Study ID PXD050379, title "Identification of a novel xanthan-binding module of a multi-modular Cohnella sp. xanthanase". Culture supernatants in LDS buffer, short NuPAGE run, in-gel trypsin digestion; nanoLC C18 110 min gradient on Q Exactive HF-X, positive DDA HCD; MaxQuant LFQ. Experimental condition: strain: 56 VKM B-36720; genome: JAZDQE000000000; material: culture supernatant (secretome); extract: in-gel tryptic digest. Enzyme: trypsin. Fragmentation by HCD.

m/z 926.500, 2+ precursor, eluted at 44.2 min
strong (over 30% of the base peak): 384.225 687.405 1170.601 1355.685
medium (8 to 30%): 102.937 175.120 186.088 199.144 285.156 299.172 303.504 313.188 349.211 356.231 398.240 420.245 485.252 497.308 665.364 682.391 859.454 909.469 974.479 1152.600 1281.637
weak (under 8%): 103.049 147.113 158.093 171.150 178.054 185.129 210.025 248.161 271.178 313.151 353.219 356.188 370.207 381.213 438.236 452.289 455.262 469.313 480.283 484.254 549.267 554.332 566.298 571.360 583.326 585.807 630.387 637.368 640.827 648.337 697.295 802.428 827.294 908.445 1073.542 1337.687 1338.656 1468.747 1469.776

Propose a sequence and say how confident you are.
VVNALGQPVDGN[Deamidated]GPIATTK
P(correct): 99%

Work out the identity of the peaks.
y12 at 1170.601, y7 at 687.405, b4 at 384.225, y14 at 1355.685, b3 at 313.188, internal VNAL at 398.240, y9 at 859.454, b5 at 497.308, y10 at 974.479, internal NAL at 299.172, b7-NH3 at 665.364, b7 at 682.391, y4 at 420.245, internal VNA at 285.156, internal NA at 186.088, y3 at 349.211, a4 at 356.231, y12-H2O at 1152.600, b2 at 199.144, y13-NH3 at 1281.637, y6 at 630.387, b6 at 554.332, y8 at 802.428, y12++ at 585.807, y2 at 248.161, a5 at 469.313, a2 at 171.150, b5-NH3 at 480.283, y13-H2O++ at 640.827, y14-NH3 at 1338.656, y1 at 147.113, y11 at 1073.542, internal NA-CO at 158.093, internal AL at 185.129, internal ALGQ at 370.207